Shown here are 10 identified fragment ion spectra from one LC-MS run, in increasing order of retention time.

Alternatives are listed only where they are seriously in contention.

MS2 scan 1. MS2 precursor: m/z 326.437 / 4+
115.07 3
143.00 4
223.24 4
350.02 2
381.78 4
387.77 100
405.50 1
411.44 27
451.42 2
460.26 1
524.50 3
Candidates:
* AAIKEESEGKLK - 0.90
Theoretical neutral mass: 1301.7191 Da | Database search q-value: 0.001 | Residues whose order the peaks leave open: K4-E8, G9-K12
Assignments:
y4^2: 223.24
y9^2: 524.50
y9^3: 350.02
y10^3: 387.77
y11^3: 411.44
b2: 143.00
a2: 115.07

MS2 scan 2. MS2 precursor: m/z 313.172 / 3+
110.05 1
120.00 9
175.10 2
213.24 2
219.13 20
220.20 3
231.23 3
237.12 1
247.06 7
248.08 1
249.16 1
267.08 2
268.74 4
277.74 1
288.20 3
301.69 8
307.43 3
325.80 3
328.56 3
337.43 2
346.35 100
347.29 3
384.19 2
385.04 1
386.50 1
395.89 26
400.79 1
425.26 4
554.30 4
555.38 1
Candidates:
* FVHEHIR - 0.99
Theoretical neutral mass: 936.4930 Da | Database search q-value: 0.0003 | From protein: Peroxidase (KIW84_057374, A0A9D4X3I2) | Protein positions: 45-51 | Residues whose order the peaks leave open: I6-R7
Assignments:
y2: 288.20
y3: 425.26
y4: 554.30
y5^2: 346.35
y6^2: 395.89
b2: 247.06
b5^2: 325.80
y4-H2O^2: 268.74
a2: 219.13
Imm-F: 120.00
y4 iso1: 555.38

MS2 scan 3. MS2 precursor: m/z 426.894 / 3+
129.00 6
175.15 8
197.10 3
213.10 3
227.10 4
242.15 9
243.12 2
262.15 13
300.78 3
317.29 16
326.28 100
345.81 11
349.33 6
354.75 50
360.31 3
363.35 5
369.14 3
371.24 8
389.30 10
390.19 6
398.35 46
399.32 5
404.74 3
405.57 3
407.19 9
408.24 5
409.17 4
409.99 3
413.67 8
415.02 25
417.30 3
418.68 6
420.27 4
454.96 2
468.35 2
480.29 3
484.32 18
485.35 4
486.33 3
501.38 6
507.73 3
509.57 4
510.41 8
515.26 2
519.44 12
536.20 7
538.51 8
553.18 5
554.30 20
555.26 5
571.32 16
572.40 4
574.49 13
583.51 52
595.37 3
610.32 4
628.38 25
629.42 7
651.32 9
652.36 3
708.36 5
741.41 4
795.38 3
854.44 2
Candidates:
* IKELSGPEYSR - 0.99
Theoretical neutral mass: 1277.6616 Da | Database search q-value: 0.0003 | Residues whose order the peaks leave open: none
Assignments:
y1: 175.15
y2: 262.15
y4: 554.30
y5: 651.32
y5^2: 326.28
y6: 708.36
y6^2: 354.75
y7: 795.38
y7^2: 398.35
y9^2: 519.44
y10^2: 583.51
b2: 242.15
b3: 371.24
b4: 484.32
b5: 571.32
b6: 628.38
b7^2: 363.35
b8: 854.44
y3-H2O: 407.19
y5-H2O^2: 317.29
y6-H2O^2: 345.81
y10-H2O^2: 574.49
b6-H2O: 610.32
y7-H2O^2 or y10^3: 389.30
b4 iso1: 485.35
y4 iso1: 555.26
b5 iso1: 572.40
b6 iso1: 629.42
y5 iso1: 652.36

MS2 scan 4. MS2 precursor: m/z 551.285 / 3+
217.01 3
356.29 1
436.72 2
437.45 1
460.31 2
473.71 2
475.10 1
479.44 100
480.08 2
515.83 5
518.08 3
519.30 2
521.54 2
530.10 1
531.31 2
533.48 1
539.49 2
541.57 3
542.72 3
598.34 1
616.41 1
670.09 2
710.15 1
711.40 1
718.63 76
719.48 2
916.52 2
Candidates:
* TDPNQNTGIIIHNSK - 0.90
Theoretical neutral mass: 1650.8325 Da | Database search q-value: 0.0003 | From protein: Pectinesterase (KIW84_076415, A0A9D4VXS1) | Protein positions: 384-398 | Residues whose order the peaks leave open: T1-D2, P3-K15
Assignments:
y13^2: 718.63
y13^3: 479.44
b2: 217.01

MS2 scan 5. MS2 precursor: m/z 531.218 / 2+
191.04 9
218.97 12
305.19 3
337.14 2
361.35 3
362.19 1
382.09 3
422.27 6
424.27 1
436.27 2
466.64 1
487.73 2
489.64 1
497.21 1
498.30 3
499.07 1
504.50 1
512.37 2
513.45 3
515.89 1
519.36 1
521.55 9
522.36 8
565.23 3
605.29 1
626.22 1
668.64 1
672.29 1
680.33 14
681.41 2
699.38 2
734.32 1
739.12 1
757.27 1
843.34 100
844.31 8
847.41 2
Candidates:
* SMYDEMSAK - 0.99
Theoretical neutral mass: 1060.4205 Da | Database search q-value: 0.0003 | From protein: Adenosine kinase (KIW84_061963, A0A9D5A7P3) | Protein positions: 45-53 | Residues whose order the peaks leave open: S1-M2, A8-K9
Assignments:
y3: 305.19
y4: 436.27
y5: 565.23
y6: 680.33
y7: 843.34
y7^2: 422.27
b3: 382.09
b4: 497.21
b5: 626.22
b6: 757.27
b7: 844.31
a2: 191.04
b2 or y4^2: 218.97
y6 iso1: 681.41

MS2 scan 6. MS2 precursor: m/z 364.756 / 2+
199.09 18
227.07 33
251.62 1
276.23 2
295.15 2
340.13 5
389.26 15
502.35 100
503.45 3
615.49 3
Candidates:
* LLKIGGK - 0.85
* another sequence or form - 0.15
Theoretical neutral mass: 727.4956 Da | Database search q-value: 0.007 | From protein: MPBQ/MBSQ family SAM-binding methyltransferase profile domain-containing protein (KIW84_063557, A0A9D4WBK0) | Protein positions: 105-111 | Residues whose order the peaks leave open: K3-K7
Assignments:
y5: 502.35
y6: 615.49
b2: 227.07
a2: 199.09
y5 iso1: 503.45

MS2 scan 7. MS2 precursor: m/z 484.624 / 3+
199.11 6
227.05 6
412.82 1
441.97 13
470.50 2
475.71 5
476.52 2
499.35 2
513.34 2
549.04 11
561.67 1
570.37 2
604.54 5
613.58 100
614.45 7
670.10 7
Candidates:
* LLEVDNRVVVPAK - 0.99
Theoretical neutral mass: 1450.8508 Da | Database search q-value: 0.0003 | Residues whose order the peaks leave open: N6-V8, V9-K13
Assignments:
y5: 513.34
y8^2: 441.97
y9^2: 499.35
y10^2: 549.04
y11^2: 613.58
y12^2: 670.10
b2: 227.05
b5: 570.37
b8^2: 470.50
y11-H2O^2: 604.54
a2: 199.11

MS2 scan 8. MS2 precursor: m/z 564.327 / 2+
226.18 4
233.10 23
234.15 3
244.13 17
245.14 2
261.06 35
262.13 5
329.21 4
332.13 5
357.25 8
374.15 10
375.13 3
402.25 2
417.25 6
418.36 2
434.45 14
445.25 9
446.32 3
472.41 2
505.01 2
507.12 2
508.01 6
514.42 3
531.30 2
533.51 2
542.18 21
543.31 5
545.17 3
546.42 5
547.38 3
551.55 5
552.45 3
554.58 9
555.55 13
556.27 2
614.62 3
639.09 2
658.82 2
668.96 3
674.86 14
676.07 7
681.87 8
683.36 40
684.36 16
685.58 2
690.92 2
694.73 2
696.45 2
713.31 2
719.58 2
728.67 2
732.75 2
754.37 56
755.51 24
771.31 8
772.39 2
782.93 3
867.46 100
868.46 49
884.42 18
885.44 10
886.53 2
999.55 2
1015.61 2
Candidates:
* LFLANPDLPK - 0.85
* LFIANPDLPK - 0.15
Mass alone cannot separate the I and L versions.
Theoretical neutral mass: 1126.6386 Da | Residues whose order the peaks leave open: L1-F2, N5-D7, P9-K10
Assignments (best match):
y2: 244.13
y3: 357.25
y6: 683.36
y7: 754.37
y8: 867.46
y8^2: 434.45
b2: 261.06
b3: 374.15
b4: 445.25
b7: 771.31
b8: 884.42
y2-H2O: 226.18
b5-NH3: 542.18
a2: 233.10
a4: 417.25
a5: 531.30
precursor-H2O^2: 555.55
b3 iso1: 375.13
b4 iso1: 446.32
b5-NH3 iso1: 543.31
y6 iso1: 684.36
y7 iso1: 755.51
b7 iso1: 772.39
y8 iso1: 868.46
b8 iso1: 885.44

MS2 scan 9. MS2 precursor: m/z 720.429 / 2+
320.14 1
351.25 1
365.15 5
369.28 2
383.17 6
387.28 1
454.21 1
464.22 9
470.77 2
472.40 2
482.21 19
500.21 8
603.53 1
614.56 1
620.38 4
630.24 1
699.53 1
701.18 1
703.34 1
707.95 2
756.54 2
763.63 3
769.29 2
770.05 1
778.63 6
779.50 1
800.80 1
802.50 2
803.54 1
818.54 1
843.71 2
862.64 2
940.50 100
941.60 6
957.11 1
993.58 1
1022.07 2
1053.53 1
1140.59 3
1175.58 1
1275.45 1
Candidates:
* TVVSIPSGPSALAIK - 0.99
Theoretical neutral mass: 1438.8395 Da | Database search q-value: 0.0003 | From protein: Fructose-bisphosphate aldolase (KIW84_065976, A0A9D4WGV9) | Protein positions: 180-194 | Residues whose order the peaks leave open: T1-V2, S4-I5, P6-K15
Assignments:
y10: 940.50
y12: 1140.59
y13^2: 620.38
b5: 500.21
b5-H2O: 482.21
y10 iso1: 941.60

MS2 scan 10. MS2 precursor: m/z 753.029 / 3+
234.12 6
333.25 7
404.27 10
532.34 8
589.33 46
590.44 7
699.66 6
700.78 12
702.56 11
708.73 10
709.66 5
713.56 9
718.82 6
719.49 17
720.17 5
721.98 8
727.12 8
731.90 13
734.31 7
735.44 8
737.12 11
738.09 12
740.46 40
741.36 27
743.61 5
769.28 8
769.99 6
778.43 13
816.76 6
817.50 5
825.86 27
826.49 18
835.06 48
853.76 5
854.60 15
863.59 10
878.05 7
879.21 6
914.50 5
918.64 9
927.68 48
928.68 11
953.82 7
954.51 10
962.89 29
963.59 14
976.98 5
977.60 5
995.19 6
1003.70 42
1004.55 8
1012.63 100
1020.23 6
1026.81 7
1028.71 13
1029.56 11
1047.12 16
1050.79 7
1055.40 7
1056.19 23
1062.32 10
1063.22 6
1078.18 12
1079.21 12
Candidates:
* HFDTASFYNTEELLGQAVSK - 0.90
Theoretical neutral mass: 2256.0699 Da | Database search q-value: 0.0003 | From protein: NADP-dependent oxidoreductase domain-containing protein (KIW84_074150, A0A9D4VRG1) | Protein positions: 43-62 | Residues whose order the peaks leave open: H1-E12
Assignments:
y2: 234.12
y3: 333.25
y4: 404.27
y5: 532.34
y6: 589.33
y7: 702.56
b12^2: 721.98
b14^2: 835.06
b15^2: 863.59
b16^2: 927.68
b17^2: 962.89
b18^2: 1012.63
b19^2: 1056.19
b13-H2O^2: 769.28
b14-H2O^2: 825.86
b15-H2O^2: 854.60
b16-H2O^2: 918.64
b18-H2O^2: 1003.70
b19-H2O^2: 1047.12
b13^2 or a7: 778.43
y6 iso1: 590.44

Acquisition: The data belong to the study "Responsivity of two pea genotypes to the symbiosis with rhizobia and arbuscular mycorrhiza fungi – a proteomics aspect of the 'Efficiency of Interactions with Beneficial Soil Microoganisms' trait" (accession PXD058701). The sample was prepared from Lathyrus oleraceus. The study compares root proteome responses of a highly symbiotically responsive pea genotype (k-8274) and a low-responsive genotype (k-3358) grown in non-sterile soil. Plants were left uninoculated, given mineral nitrogen, inoculated with rhizobia, or co-inoculated with rhizobia and arbuscular mycorrhizal fungi, and roots were harvested after four weeks. This deposit holds only a subset of runs (control and rhizobia plus AMF). Sample details: strain: k-3358 (low responsive); material: root; treatment: non-inoculated control; time: 4 weeks growth; medium: non-sterile soil. Protein digestion was performed with trypsin. Peptides were fragmented with CID and the spectra were recorded on LTQ Orbitrap. Fragment tolerance: 0.5 m/z.